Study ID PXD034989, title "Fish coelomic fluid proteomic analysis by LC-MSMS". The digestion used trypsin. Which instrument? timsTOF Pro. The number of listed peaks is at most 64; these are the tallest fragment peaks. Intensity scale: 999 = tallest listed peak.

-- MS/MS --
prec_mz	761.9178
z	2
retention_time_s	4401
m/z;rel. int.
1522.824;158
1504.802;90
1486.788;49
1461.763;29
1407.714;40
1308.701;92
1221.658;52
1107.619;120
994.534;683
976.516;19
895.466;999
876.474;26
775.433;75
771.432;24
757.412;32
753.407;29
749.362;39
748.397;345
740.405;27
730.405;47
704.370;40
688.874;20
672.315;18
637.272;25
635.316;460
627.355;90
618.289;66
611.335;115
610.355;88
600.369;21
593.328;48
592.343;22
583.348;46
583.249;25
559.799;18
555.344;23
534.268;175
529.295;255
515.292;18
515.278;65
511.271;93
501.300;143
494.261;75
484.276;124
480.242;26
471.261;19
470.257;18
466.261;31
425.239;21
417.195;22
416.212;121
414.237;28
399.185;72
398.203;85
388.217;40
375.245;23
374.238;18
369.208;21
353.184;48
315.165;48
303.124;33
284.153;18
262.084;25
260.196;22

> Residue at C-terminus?
K, lysine.

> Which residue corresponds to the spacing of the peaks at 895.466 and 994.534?
Gap 99.068: valine (V), residue mass 99.068.

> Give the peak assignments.
ion	m/z
y2 +LK	260.196
y3 +N	374.238
y4 +C[Carbamidomethyl]	534.268
y5 +T	635.316
y6 +I	748.397
y7 +F	895.466
y8 +V	994.534
y9 +L	1107.619
y10 +N	1221.658
y10++	611.335
y11 +S	1308.701
b4	416.212
b5 +L	529.295
b7 +VF	775.433
y5-NH3	618.289
y8-H2O	976.516
b4-H2O	398.203
b4-NH3	399.185
b6-H2O	610.355
a4	388.217
a5	501.300
parent-NH3++	753.407
parent	1522.824
int(TC[Carbamidomethyl])	262.084
int(SNL)	315.165

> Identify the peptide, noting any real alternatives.
LTSNLVFITC[Carbamidomethyl]NLK
Match probability: 99%
Also possible: none found

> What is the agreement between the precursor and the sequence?
The m/z calculates to 761.9185, so the error is -1.0 ppm.

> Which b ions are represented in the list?
b4, b5 and b7.

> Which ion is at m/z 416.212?
m/z 416.212 is assigned as b4, that is, the first 4 residues (LTSN), charge 1+.

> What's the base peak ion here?
You are looking at y7 at m/z 895.466, which corresponds to the last 7 residues (FITCNLK), charge 1+.